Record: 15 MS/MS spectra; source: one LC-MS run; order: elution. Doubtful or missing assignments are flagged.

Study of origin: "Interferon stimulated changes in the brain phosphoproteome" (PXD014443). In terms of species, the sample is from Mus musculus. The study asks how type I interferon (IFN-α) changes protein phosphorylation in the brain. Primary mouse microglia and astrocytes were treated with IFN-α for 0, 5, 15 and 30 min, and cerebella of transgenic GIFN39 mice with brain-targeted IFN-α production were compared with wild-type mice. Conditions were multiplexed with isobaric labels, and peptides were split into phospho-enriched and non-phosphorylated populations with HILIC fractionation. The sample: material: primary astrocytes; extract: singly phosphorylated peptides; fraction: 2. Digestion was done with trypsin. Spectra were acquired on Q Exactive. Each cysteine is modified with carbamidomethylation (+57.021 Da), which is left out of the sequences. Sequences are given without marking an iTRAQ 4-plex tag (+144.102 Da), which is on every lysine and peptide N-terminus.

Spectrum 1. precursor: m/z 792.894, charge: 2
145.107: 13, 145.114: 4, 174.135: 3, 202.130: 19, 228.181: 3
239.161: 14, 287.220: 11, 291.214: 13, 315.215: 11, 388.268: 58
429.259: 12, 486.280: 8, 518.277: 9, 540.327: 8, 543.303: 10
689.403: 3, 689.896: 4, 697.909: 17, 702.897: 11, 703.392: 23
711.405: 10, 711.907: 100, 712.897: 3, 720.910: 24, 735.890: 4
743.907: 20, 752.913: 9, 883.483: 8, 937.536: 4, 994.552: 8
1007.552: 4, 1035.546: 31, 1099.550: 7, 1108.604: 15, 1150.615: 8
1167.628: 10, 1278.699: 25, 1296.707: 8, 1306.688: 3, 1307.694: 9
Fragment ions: y1 +K 291.214, y2 +P 388.268, b1 +G 202.130, b2 +I 315.215, b3 +N 429.259, b4 +G 486.280, b5 +G 543.303, b8 +PSR 883.483, b10-H3PO4 1099.550, a1 174.135, a2 287.220, prec-H3PO4 2+ 743.907
Putative IDs: {"GINGGPSRM(+15.99)S(+79.97)PK": 0.98}
Backbone bonds with an ion: 8 of 11
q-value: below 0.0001
Neutral mass: 1583.773 Da
Order taken from the database: P6-R8, M9-S10

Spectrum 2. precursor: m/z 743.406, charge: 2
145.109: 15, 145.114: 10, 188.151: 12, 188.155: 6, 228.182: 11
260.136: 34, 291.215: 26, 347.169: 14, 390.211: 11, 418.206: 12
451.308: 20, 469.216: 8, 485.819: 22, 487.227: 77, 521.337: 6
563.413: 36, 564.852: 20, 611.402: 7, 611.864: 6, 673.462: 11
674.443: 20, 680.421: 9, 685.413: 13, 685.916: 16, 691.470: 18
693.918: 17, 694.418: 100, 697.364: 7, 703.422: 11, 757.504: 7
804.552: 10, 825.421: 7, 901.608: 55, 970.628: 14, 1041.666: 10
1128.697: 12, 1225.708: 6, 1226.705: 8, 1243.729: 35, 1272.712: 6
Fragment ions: y1 +K 291.215, y2 +K 563.413, y3 +Q 691.470, y4 +I 804.552, y5 +P 901.608, y5 2+ 451.308, b1 +D 260.136, b2 +S 347.169, b3 +A 418.206, y3-H2O 673.462, y3-NH3 674.443, y6-H3PO4 970.628, y6-H3PO4 2+ 485.819, y7-H3PO4 1041.666, y7-H3PO4 2+ 521.337, y8-H3PO4 1128.697, y8-H3PO4 2+ 564.852, b4-H3PO4 487.227, b6-H3PO4 697.364, b7-H3PO4 825.421, a3 390.211, prec-H3PO4 2+ 694.418, internal PIQK 611.402, intact tag 145.109
Putative IDs: {"DSAS(+79.97)PIQKK": 0.99}
Backbone bonds with an ion: 8 of 8
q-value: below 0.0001
Neutral mass: 1484.797 Da
Order taken from the database: none

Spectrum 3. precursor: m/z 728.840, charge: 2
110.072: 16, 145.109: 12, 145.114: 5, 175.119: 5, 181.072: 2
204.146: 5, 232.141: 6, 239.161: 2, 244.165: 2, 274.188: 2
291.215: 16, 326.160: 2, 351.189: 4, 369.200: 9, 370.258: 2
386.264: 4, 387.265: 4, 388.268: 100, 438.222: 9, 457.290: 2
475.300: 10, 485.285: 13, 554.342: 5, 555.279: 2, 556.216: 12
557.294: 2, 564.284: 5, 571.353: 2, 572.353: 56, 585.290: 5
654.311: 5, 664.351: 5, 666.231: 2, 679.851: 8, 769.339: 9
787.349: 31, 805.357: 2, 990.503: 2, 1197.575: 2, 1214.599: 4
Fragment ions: y1 +K 291.215, y2 +P 388.268, y3 +S 475.300, y4 +P 572.353, b1 +S 232.141, b2 +H 369.200, y1-NH3 274.188, y2-H2O 370.258, y3-H2O 457.290, y4-H2O 554.342, y8-H3PO4 990.503, y9-H3PO4 2+ 564.284, b2-H2O 351.189, b3-H3PO4 438.222, b4-H3PO4 585.290, b6-H3PO4 787.349, a1 204.146, prec-H3PO4 2+ 679.851, Imm-H 110.072, intact tag 145.109
Putative IDs: {"SHS(+79.97)FSDPSPK": 0.70, "SHSFS(+79.97)DPSPK": 0.25}
Positional isomers that this scan does not fully resolve.
Neutral mass: 1455.665 Da

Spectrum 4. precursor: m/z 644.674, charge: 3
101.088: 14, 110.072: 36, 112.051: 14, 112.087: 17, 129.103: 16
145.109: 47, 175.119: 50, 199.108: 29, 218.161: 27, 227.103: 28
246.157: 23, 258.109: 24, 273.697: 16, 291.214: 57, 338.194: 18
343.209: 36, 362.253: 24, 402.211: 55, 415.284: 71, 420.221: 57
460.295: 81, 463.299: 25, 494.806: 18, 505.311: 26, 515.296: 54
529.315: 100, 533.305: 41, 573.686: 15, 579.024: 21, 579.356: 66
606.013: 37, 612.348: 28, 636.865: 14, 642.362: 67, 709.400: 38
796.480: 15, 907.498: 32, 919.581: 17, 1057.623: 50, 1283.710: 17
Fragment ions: y1 +K 291.214, y2 +A 362.253, y3 +T 463.299, y6 +PSK 919.581, y6 2+ 460.295, b1 +T 246.157, b3 +SS 420.221, b4 +L 533.305, y7-H3PO4 2+ 494.806, b3-H2O 402.211, b4-H2O 515.296, b5-H2O 612.348, a1 218.161, a4 505.311, intact tag 145.109
Putative IDs: {"TSSLPESS(+79.97)PSKTAK": 0.95, "TSSLPES(+79.97)SPSKTAK": 0.05}
Positional isomers that this scan does not fully resolve.
Backbone bonds with an ion: 7 of 13
Neutral mass: 1931.000 Da
Order taken from the database: P5-S8, P9-K11

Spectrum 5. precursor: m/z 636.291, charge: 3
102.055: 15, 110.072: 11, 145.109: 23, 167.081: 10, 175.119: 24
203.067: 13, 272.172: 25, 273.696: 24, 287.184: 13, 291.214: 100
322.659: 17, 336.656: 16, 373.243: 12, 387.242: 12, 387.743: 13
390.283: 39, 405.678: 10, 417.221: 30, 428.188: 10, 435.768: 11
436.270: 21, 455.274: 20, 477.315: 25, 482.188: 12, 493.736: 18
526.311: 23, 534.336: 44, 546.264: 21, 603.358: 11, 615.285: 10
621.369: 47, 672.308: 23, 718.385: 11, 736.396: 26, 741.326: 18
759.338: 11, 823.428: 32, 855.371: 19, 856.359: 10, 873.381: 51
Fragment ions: y1 +K 291.214, y2 +V 390.283, y3 +S 477.315, y4 +G 534.336, y5 +S 621.369, y6 +D 736.396, y7 +S 823.428, b3 +TGN 417.221, b4 +E 546.264, y5-H2O 603.358, y6-H2O 718.385, b5-H3PO4 615.285, b6-H3PO4 672.308, b7-H3PO4 759.338, b8-H3PO4 873.381, internal SD 203.067, Imm-E 102.055, intact tag 145.109
Putative IDs: {"TGNES(+79.97)GSNLSDSGSVK": 0.90, "TGNESGS(+79.97)NLSDSGSVK": 0.05}
Positional isomers that this scan does not fully resolve.
Backbone bonds with an ion: 9 of 15
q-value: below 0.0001
Neutral mass: 1905.851 Da
Order taken from the database: T1-N3, S5-L9

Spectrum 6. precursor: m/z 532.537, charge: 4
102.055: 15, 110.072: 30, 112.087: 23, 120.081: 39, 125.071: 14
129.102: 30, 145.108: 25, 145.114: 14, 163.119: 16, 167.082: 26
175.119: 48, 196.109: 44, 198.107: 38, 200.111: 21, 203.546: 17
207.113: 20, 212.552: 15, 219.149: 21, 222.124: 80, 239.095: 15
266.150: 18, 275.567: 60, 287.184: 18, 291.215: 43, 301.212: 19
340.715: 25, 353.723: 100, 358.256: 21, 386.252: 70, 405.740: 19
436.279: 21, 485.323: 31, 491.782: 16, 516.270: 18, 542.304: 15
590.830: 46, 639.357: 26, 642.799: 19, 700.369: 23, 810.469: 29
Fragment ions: y1 +R 175.119, y5 810.469, y5 2+ 405.740, y7 2+ +TA 491.782, y8 2+ +T 542.304, y9 2+ +P 590.830, y10 2+ +P 639.357, b2 +AA 287.184, b3 +V 386.252, b4 +V 485.323, a3 358.256, Imm-E 102.055, Imm-H 110.072, Imm-R-NH3 112.087, intact tag 145.108
Putative IDs: {"AAVVTS(+79.97)PPPTTAPHKER": 0.90, "AAVVT(+79.97)SPPPTTAPHKER": 0.10}
Positional isomers that this scan does not fully resolve.
Backbone bonds with an ion: 9 of 16
Neutral mass: 2126.119 Da
Order taken from the database: A1-A2, T5-P7, T11-A12, P13-E16

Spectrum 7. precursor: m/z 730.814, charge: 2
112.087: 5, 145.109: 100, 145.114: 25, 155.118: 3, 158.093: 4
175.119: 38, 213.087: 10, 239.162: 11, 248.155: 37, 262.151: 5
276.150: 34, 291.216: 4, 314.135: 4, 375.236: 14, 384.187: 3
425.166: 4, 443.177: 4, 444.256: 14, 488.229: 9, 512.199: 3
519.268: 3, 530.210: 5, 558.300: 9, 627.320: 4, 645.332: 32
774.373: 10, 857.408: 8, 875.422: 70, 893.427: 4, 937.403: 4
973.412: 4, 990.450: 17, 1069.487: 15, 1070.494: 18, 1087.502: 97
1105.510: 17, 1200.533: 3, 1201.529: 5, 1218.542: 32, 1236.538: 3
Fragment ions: y1 +R 175.119, y2 +S 262.151, y3 +L 375.236, b1 +M 276.150, b3 +PD 488.229, y1-NH3 158.093, y4-H3PO4 444.256, y5-H3PO4 558.300, y6-H3PO4 645.332, y7-H3PO4 774.373, y8-H3PO4 875.422, y9-H3PO4 990.450, y10-H3PO4 1087.502, a1 248.155, internal PD 213.087, internal PDT 314.135, internal PDTE 443.177, internal PDTES 530.210, Imm-R-NH3 112.087, intact tag 145.109
Putative IDs: {"MPDTESNS(+79.97)LSR": 0.98}
Backbone bonds with an ion: 5 of 10
Neutral mass: 1459.613 Da
Order taken from the database: P2-D3, T4-S8

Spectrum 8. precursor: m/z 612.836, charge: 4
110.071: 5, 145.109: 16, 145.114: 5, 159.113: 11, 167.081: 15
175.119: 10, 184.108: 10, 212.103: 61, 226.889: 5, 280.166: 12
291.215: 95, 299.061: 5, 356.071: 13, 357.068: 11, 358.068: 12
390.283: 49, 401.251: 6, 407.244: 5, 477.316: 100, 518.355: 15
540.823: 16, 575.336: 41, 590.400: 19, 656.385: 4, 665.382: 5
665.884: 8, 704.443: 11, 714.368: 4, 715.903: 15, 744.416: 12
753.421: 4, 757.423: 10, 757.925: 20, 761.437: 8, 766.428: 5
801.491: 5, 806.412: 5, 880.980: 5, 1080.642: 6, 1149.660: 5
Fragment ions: y1 +K 291.215, y2 +V 390.283, y3 +S 477.316, y4 +I 590.400, y5 +N 704.443, y6 +P 801.491, y6 2+ 401.251, b2 +TK 518.355, b7 1080.642, b7 2+ 540.823, b8-H3PO4 1149.660, b8-H3PO4 2+ 575.336, b10-H2O 2+ 714.368, b14-H3PO4 2+ 880.980, internal PN-CO 184.108, internal PN 212.103, intact tag 145.109
Putative IDs: {"TKPPRPDS(+79.97)PTTTPNISVK": 0.98}
Backbone bonds with an ion: 8 of 17
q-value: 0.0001
Neutral mass: 2447.315 Da
Order taken from the database: T1-K2, P3-D7, S8-T12

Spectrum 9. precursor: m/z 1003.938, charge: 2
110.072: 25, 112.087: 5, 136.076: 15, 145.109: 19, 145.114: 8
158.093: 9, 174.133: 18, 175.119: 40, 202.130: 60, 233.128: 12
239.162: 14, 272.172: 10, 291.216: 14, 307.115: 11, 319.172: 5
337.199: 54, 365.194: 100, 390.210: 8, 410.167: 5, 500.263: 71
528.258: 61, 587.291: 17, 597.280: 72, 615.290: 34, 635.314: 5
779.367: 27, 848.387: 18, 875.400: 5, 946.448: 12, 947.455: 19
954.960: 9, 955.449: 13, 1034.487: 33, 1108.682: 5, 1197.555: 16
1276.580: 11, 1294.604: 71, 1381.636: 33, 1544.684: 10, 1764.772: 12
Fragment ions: y1 +R 175.119, y3 +GS 319.172, y4 +A 390.210, y7 +GST 635.314, y9 +GS 779.367, b1 +G 202.130, b2 +Y 365.194, b3 +Y 528.258, b4 +S 615.290, b6 +PY 875.400, y1-NH3 158.093, y10-H3PO4 848.387, y11-H3PO4 947.455, y12-H3PO4 1034.487, y13-H3PO4 1197.555, y14-H3PO4 1294.604, y15-H3PO4 1381.636, y16-H3PO4 1544.684, b4-H2O 597.280, a1 174.133, a2 337.199, a3 500.263, a4 587.291, Imm-R-NH3 112.087, Imm-Y 136.076, intact tag 145.109
Putative IDs: {"GYYSPYSVS(+79.97)GSGSTAGSR": 0.90, "GYYSPYSVSGS(+79.97)GSTAGSR": 0.05}
Positional isomers that this scan does not fully resolve.
Backbone bonds with an ion: 10 of 17
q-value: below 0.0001
Neutral mass: 2005.861 Da
Order taken from the database: P5-Y6, S7-S9, G10-S11, G12-T14, G16-S17

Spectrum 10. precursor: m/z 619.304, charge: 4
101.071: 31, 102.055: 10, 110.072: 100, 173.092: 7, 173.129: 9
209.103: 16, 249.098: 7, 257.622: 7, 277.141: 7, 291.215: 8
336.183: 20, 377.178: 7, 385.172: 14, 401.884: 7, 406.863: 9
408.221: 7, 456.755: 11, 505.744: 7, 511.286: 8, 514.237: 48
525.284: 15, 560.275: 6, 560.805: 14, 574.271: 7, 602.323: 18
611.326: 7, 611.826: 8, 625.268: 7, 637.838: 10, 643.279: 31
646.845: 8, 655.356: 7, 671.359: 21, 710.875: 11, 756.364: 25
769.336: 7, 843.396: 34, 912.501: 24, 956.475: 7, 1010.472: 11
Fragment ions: y3 +RDS 377.178, y4 +H 514.237, y4 2+ 257.622, y5 +E 643.279, y6 +L 756.364, y7 +S 843.396, y8 +L 956.475, b5 769.336, b5 2+ 385.172, b7 +LQ 1010.472, b7 2+ 505.744, b8 2+ +H 574.271, b9 3+ +A 406.863, y5-H2O 625.268, b5-H3PO4 671.359, b5-H3PO4 2+ 336.183, b7-H3PO4 912.501, b7-H3PO4 2+ 456.755, b8-H3PO4 2+ 525.284, b9-H3PO4 2+ 560.805, b10-H3PO4 2+ 611.326, b11-H3PO4 2+ 646.845, b12-H3PO4 2+ 710.875, internal AT 173.092, internal HA 209.103, Imm-Q 101.071, Imm-E 102.055, Imm-H 110.072, b10-H3PO4 2+ isotope 611.826
Putative IDs: {"RVS(+79.97)SDLQHATAQLSLEHRDS": 0.65, "RVSS(+79.97)DLQHATAQLSLEHRDS": 0.30}
Positional isomers that this scan does not fully resolve.
Neutral mass: 2473.187 Da

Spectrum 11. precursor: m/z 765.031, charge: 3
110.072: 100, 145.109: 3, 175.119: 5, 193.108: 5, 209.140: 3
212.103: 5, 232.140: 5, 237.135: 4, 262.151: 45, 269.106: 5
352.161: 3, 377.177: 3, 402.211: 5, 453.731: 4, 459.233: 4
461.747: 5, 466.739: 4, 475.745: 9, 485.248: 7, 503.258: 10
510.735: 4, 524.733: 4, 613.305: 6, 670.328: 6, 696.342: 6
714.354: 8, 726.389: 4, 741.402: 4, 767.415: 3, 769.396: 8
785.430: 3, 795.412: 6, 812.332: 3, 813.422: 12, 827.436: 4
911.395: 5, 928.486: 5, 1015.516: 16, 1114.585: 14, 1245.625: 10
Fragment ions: y1 +R 175.119, y2 +S 262.151, y3 +D 377.177, y5 +HV 613.305, y6 +L 726.389, y7 +T 827.436, y8 +T 928.486, y9 +S 1015.516, y10 +V 1114.585, y11 +M 1245.625, b1 +S 232.140, b6 812.332, b7 +V 911.395, b8 2+ +H 524.733, b3-H3PO4 402.211, b4-H3PO4 503.258, b6-H3PO4 714.354, b7-H3PO4 813.422, b8-H3PO4 2+ 475.745, internal VH-CO 209.140, internal PN 212.103, internal VH 237.135, internal HM 269.106, internal HVD 352.161, Imm-H 110.072, intact tag 145.109
Putative IDs: {"STS(+79.97)TPNVHMVSTTLHVDSR": 0.45, "STST(+79.97)PNVHMVSTTLHVDSR": 0.30, "ST(+79.97)STPNVHMVSTTLHVDSR": 0.15, "S(+79.97)TSTPNVHMVSTTLHVDSR": 0.05}
Positional isomers that this scan does not fully resolve.
Neutral mass: 2292.071 Da

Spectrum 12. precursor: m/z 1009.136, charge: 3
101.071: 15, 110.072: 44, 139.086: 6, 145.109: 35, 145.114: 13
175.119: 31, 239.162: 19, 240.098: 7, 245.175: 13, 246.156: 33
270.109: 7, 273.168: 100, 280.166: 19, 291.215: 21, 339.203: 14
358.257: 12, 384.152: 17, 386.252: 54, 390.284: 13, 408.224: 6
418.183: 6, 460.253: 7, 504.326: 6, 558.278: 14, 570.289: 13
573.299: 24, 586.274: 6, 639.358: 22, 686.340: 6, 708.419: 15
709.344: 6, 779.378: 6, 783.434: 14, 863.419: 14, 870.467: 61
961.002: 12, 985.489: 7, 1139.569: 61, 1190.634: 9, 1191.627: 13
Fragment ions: y1 +R 175.119, y2 +A 246.156, y5 +PTE 573.299, y7 +PL 783.434, y8 +S 870.467, y9 +D 985.489, y11 +PG 1139.569, y11 2+ 570.289, b1 +Q 273.168, b2 +I 386.252, b5-H3PO4 639.358, a1 245.175, a2 358.257, internal PGD 270.109, internal PLQ 339.203, Imm-Q 101.071, Imm-H 110.072, intact tag 145.109
Putative IDs: {"QIPSS(+79.97)PLQQPAS(+79.97)PNHPGDSPLPTEAR": 0.70, "QIPS(+79.97)SPLQQPAS(+79.97)PNHPGDSPLPTEAR": 0.15}
Positional isomers that this scan does not fully resolve.
Neutral mass: 3024.386 Da

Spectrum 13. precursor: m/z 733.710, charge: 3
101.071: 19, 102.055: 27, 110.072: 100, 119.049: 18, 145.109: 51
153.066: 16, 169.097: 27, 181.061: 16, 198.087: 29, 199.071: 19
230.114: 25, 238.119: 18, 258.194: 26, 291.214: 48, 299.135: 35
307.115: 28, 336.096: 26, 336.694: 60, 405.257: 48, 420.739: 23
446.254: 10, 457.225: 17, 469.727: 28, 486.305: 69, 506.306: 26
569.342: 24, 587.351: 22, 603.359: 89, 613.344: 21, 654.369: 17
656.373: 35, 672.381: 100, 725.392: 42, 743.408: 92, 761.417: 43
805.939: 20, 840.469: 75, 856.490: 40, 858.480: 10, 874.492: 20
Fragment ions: y1 +K 291.214, y2 +N 405.257, y3 +T 506.306, y4 +P 603.359, y7 2+ +PAS(+79.97) 469.727, b1 +I 258.194, b3 +LD 486.305, b4 +T 587.351, b6 +SS 761.417, b7 +L 874.492, y5-H3PO4 672.381, y5-H3PO4 2+ 336.694, y7-H3PO4 840.469, y7-H3PO4 2+ 420.739, b4-H2O 569.342, b5-H2O 656.373, b6-H2O 743.408, b7-H2O 856.490, internal AP 169.097, internal TQ 230.114, internal PAS(+79.97) 336.096, Imm-Q 101.071, intact tag 145.109
Putative IDs: {"ILDTSSLTQSAPAS(+79.97)PTNK": 0.99}
Backbone bonds with an ion: 10 of 17
Neutral mass: 2198.108 Da
Order taken from the database: L2-D3, T8-A11, P12-S14

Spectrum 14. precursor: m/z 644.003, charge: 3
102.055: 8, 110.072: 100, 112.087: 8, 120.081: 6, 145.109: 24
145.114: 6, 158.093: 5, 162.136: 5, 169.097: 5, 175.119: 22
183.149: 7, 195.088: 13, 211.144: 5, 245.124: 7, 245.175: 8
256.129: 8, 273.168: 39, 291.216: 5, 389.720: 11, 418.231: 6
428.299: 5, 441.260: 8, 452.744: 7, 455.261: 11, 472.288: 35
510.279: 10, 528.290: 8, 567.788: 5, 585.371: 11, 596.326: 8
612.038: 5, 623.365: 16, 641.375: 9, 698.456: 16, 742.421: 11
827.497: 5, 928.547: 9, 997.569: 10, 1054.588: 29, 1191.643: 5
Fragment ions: y1 +R 175.119, y4 +PLS 472.288, y5 +L 585.371, y6 +L 698.456, y7 +E 827.497, y8 +T 928.547, b1 +Q 273.168, b3 +PA 441.260, b4 +S 528.290, b5 +L 641.375, b6 2+ +H 389.720, b7 2+ +G 418.231, y1-NH3 158.093, y2-NH3 245.124, y4-NH3 455.261, y9-H3PO4 997.569, y10-H3PO4 1054.588, y11-H3PO4 1191.643, y11-H3PO4 2+ 596.326, b4-H2O 510.279, b5-H2O 623.365, b8-H3PO4 2+ 452.744, b10-H3PO4 2+ 567.788, a1 245.175, internal PA 169.097, internal LP-CO 183.149, internal HG 195.088, internal LP 211.144, internal PAS 256.129, Imm-E 102.055, Imm-H 110.072, Imm-R-NH3 112.087, intact tag 145.109
Putative IDs: {"QPASLHGS(+79.97)TELLPLSR": 0.98}
Backbone bonds with an ion: 12 of 15
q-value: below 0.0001
Neutral mass: 1928.987 Da
Order taken from the database: P2-A3, P13-S15

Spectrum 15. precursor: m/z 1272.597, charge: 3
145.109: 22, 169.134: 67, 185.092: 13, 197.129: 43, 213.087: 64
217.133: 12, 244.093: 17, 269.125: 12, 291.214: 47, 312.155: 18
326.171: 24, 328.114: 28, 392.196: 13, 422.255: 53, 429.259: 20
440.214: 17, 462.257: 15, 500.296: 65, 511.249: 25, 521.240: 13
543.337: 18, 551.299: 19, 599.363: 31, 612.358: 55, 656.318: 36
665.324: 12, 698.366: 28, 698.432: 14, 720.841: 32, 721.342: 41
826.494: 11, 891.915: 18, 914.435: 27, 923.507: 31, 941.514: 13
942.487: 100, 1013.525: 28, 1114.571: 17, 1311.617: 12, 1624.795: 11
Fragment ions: y1 +K 291.214, y2 +M 422.255, y3 +E 551.299, y4 +F 698.366, y6 +PF 942.487, y7 +A 1013.525, y8 +T 1114.571, b3 +LER 543.337, b7 2+ 511.249, b4-H3PO4 612.358, b7-H3PO4 923.507, b7-H3PO4 2+ 462.257, b11-H3PO4 1311.617, b11-H3PO4 2+ 656.318, b12-H3PO4 2+ 720.841, b15-H3PO4 2+ 891.915, internal PV-CO 169.134, internal DP-CO 185.092, internal PV 197.129, internal DP 213.087, internal QD 244.093, internal PVD 312.155, internal PVE 326.171, internal DPD 328.114, internal PFF 392.196, internal VQDP 440.214, internal PFFE 521.240, intact tag 145.109, b12-H3PO4 2+ isotope 721.342
Putative IDs: {"LERS(+79.97)PVDESGDEVQDPDVPVENATAPFFEMK": 0.85}
Backbone bonds with an ion: 9 of 30
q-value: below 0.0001
Neutral mass: 3814.769 Da
Order taken from the database: L1-R3, S4-D7, E8-A23, P26-F27